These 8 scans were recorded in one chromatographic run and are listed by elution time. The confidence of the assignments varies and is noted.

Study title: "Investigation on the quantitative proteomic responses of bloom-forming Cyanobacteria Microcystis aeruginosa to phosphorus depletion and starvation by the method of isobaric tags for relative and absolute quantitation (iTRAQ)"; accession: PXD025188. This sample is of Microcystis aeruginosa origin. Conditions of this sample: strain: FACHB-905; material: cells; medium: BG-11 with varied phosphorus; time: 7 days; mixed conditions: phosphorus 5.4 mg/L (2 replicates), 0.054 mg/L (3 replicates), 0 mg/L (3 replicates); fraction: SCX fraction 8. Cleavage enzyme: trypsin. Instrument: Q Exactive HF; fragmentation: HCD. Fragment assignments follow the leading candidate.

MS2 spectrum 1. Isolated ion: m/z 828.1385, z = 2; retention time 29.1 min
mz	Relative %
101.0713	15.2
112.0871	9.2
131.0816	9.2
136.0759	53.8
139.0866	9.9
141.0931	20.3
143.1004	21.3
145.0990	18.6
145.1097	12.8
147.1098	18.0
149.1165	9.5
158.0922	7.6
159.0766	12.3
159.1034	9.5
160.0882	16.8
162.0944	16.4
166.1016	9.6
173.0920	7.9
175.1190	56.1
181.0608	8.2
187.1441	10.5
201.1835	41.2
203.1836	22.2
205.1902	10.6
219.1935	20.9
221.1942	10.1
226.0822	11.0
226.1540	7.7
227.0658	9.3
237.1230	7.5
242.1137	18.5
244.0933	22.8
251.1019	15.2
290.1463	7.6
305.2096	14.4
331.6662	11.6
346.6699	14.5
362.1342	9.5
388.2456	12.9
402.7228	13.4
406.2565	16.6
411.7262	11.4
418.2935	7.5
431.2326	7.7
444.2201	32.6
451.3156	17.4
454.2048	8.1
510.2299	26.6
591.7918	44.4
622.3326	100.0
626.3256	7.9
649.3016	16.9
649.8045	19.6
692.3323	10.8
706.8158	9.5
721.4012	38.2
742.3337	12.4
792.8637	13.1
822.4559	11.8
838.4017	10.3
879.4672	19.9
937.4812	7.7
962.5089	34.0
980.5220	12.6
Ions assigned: no assignments
Sequences that fit: no reliable match

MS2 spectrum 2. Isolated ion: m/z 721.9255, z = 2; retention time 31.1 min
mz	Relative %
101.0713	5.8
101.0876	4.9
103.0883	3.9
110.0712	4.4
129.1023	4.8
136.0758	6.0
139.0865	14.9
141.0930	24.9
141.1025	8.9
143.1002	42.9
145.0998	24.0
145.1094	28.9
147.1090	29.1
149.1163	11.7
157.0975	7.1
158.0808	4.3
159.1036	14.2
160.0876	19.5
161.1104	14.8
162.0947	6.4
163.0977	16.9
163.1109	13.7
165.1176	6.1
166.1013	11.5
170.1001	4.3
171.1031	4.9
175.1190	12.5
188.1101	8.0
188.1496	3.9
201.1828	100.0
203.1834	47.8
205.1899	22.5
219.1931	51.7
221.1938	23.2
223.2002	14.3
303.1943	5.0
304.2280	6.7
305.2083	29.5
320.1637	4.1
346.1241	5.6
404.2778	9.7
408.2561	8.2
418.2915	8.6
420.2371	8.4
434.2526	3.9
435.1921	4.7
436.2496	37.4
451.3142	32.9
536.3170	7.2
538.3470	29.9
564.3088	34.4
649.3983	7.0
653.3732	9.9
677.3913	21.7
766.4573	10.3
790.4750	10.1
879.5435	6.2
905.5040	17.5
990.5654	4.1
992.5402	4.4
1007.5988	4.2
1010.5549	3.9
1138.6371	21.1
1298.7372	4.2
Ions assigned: 451.3142 y1, 538.3470 y2, 653.3732 y3, 766.4573 y4, 879.5435 y5, 1007.5988 y6, 436.2496 b1, 564.3088 b2, 677.3913 b3, 790.4750 b4, 905.5040 b5, 992.5402 b6, 990.5654 y6-NH3, 408.2561 a1, 536.3170 a2, 649.3983 a3, 101.0713 immonium Q, 305.2083 whole tag
Sequences that fit: {"[iTRAQ8plex]-MQLLDSK[iTRAQ8plex]": "high, 90%"}

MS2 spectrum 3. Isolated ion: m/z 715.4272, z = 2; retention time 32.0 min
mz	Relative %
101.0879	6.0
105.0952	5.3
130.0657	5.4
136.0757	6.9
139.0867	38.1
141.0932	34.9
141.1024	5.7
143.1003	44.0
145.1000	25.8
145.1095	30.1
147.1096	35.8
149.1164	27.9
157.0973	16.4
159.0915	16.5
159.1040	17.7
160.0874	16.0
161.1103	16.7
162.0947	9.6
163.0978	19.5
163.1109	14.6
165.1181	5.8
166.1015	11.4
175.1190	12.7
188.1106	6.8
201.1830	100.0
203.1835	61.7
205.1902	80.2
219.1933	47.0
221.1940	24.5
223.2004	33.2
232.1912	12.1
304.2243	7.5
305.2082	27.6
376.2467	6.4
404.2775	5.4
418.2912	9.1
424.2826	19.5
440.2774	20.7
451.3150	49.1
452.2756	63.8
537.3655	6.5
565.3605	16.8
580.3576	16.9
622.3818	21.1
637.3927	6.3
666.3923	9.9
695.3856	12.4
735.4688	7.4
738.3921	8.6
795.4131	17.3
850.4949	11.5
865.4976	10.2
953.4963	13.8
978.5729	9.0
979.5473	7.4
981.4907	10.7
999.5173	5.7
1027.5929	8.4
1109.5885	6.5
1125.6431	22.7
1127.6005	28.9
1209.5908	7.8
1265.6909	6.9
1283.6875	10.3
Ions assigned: 451.3150 y1, 580.3576 y2, 695.3856 y3, 865.4976 y5, 978.5729 y6, 452.2756 b1, 565.3605 b2, 622.3818 b3, 735.4688 b4, 850.4949 b5, 979.5473 b6, 424.2826 a1, 537.3655 a2
Sequences that fit: {"[iTRAQ8plex]-FLGIDEK[iTRAQ8plex]": "moderate, 80%"}

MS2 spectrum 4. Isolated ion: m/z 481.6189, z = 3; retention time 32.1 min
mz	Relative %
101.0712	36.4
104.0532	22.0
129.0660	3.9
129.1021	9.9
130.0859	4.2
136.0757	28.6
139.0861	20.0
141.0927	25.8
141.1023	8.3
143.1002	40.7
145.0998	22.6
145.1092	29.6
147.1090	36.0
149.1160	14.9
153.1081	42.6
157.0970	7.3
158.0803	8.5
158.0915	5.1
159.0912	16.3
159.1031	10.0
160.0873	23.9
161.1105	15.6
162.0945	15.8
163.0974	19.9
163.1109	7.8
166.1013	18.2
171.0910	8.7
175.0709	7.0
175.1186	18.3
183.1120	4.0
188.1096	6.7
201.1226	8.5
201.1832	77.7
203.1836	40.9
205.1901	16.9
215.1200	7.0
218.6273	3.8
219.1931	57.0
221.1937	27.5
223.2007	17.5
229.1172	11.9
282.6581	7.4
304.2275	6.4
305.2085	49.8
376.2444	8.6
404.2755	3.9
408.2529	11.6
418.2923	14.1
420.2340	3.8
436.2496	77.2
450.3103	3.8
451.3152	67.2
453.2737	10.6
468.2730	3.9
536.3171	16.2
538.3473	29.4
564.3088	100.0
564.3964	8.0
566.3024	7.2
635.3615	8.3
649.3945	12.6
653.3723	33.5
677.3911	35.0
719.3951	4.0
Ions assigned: 451.3152 y1, 538.3473 y2, 653.3723 y3, 436.2496 b1, 564.3088 b2, 677.3911 b3, 635.3615 y3-H2O, 408.2529 a1, 536.3171 a2, 649.3945 a3, 101.0712 immonium Q, 104.0532 immonium M, 305.2085 whole tag
Sequences that fit: {"[iTRAQ8plex]-MQLLDSK[iTRAQ8plex]": "high, 85%"}

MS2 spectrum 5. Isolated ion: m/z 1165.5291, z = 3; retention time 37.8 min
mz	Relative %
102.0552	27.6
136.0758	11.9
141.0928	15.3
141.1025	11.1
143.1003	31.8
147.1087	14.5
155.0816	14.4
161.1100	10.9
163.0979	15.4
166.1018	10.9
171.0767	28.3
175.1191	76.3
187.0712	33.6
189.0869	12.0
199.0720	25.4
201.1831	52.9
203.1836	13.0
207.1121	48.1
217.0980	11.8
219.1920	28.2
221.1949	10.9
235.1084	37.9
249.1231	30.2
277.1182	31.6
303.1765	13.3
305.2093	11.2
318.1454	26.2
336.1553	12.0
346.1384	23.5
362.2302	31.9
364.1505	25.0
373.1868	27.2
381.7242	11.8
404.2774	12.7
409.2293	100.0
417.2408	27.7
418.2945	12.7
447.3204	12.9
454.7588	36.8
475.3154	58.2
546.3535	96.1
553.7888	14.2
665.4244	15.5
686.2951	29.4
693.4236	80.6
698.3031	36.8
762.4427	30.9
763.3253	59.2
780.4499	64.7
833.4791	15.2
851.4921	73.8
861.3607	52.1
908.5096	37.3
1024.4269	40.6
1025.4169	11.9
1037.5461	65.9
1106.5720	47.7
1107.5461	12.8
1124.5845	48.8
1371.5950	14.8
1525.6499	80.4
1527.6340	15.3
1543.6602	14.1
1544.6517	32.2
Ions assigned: 175.1191 y1, 409.2293 y3, 698.3031 y5, 861.3607 y6, 1024.4269 y7, 1543.6602 y12, 362.2302 b1, 475.3154 b2, 546.3535 b3, 693.4236 b4, 780.4499 b5, 851.4921 b6, 908.5096 b7, 1037.5461 b8, 1124.5845 b9, 1371.5950 y10-H2O, 686.2951 y10-H2O^2, 1525.6499 y12-H2O, 763.3253 y12-H2O^2, 762.4427 b5-H2O, 833.4791 b6-H2O, 1106.5720 b9-H2O, 447.3204 a2, 665.4244 a4, 155.0816 internal PG, 171.0767 internal ST-H2O, 187.0712 internal GE, 189.0869 internal ST, 207.1121 internal FS-CO, 217.0980 internal FS-H2O, 235.1084 internal FS, 249.1231 internal TF, 277.1182 internal FE, 318.1454 internal STF-H2O, 336.1553 internal STF, 346.1384 internal ESF-H2O, 364.1505 internal ESF, 102.0552 immonium E, 136.0758 immonium Y, 305.2093 whole tag
Sequences that fit: {"[iTRAQ8plex]-GLAFSAGESFESTFSEPGTYTYYC[Carbamidomethyl]EPHR": "very high, 99%"}

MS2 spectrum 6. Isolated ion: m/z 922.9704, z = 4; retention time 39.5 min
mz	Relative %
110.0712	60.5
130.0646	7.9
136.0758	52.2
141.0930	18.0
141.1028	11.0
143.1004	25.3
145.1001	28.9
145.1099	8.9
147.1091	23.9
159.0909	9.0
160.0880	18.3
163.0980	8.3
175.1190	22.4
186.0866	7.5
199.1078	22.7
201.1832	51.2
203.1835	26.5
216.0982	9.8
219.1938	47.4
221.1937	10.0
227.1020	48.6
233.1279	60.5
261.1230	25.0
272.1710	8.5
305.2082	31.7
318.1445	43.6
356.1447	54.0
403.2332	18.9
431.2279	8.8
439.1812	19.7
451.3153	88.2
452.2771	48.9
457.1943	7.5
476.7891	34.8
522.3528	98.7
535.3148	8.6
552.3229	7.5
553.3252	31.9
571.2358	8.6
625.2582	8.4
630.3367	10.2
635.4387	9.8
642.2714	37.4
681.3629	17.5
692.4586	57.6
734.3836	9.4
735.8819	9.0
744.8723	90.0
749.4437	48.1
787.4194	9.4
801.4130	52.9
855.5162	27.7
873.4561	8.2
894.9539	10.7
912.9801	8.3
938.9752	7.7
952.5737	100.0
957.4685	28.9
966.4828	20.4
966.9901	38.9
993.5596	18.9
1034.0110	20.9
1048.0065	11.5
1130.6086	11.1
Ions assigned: 451.3153 y1, 522.3528 y2, 635.4387 y3, 692.4586 y4, 855.5162 y5, 952.5737 y6, 476.7891 y6^2, 452.2771 b1, 553.3252 b2, 749.4437 b4, 993.5596 b6, 1130.6086 b7, 630.3367 b8^2, 894.9539 b12^2, 535.3148 b2-H2O, 186.0866 internal NA, 199.1078 internal TP, 216.0982 internal TN, 227.1020 internal PE, 233.1279 internal YP-CO, 261.1230 internal YP, 318.1445 internal GYP, 356.1447 internal PEE, 431.2279 internal PYGI, 571.2358 internal PEETN, 642.2714 internal PEETNA, 110.0712 immonium H, 136.0758 immonium Y, 159.0909 immonium W, 305.2082 whole tag
Sequences that fit: {"[iTRAQ8plex]-FTPVPFHEDDLWSGYPEETNAPYGIAK[iTRAQ8plex]": "high, 90%"}

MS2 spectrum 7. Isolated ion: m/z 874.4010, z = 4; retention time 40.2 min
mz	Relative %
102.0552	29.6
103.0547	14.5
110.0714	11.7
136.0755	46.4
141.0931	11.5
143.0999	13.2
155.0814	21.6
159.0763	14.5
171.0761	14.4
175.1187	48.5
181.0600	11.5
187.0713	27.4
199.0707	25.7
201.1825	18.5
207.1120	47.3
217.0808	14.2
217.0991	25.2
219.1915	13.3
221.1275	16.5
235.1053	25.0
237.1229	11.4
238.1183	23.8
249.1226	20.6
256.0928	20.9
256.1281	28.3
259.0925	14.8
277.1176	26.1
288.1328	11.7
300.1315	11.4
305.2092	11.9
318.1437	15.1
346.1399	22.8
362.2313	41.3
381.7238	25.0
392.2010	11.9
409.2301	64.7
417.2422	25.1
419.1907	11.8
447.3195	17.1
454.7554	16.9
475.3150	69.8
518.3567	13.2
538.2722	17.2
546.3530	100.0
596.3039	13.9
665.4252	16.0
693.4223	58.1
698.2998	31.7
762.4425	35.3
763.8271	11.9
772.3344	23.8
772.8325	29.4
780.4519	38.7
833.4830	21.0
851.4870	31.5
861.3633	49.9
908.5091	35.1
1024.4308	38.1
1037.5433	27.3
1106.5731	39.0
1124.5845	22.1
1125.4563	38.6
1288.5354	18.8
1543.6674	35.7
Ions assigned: 175.1187 y1, 409.2301 y3, 538.2722 y4, 698.2998 y5, 861.3633 y6, 1024.4308 y7, 1125.4563 y8, 1288.5354 y9, 1543.6674 y12, 772.3344 y12^2, 362.2313 b1, 475.3150 b2, 546.3530 b3, 693.4223 b4, 780.4519 b5, 851.4870 b6, 908.5091 b7, 1037.5433 b8, 1124.5845 b9, 392.2010 y3-NH3, 763.8271 y12-NH3^2, 762.4425 b5-H2O, 833.4830 b6-H2O, 1106.5731 b9-H2O, 447.3195 a2, 518.3567 a3, 665.4252 a4, 155.0814 internal PG, 159.0763 internal SA, 187.0713 internal GE, 199.0707 internal ES-H2O, 207.1120 internal FS-CO, 217.0808 internal ES, 221.1275 internal TF-CO, 235.1053 internal FS, 238.1183 internal PGT-H2O, 249.1226 internal TF, 256.1281 internal PGT, 277.1176 internal FE, 419.1907 internal PGTY, 102.0552 immonium E, 110.0714 immonium H, 136.0755 immonium Y, 305.2092 whole tag, 772.8325 y12^2 iso1
Sequences that fit: {"[iTRAQ8plex]-GLAFSAGESFESTFSEPGTYTYYC[Carbamidomethyl]EPHR": "very high, 99%"}

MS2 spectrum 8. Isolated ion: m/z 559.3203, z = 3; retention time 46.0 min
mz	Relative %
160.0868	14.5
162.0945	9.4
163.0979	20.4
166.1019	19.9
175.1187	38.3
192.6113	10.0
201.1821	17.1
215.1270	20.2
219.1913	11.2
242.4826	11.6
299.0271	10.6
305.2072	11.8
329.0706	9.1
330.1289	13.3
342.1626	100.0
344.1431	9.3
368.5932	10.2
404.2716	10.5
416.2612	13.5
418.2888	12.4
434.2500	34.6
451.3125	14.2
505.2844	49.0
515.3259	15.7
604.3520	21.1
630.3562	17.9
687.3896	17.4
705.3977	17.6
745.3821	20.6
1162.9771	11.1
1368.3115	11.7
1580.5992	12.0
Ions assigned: 175.1187 y1, 416.2612 y3, 515.3259 y4, 630.3562 y5, 745.3821 y6, 434.2500 b1, 505.2844 b2, 604.3520 b3, 705.3977 b4, 687.3896 b4-H2O, 330.1289 internal DDV, 344.1431 internal LDD
Sequences that fit: {"[iTRAQ8plex]-EAVTILDDVLQR": "very high, 99%"}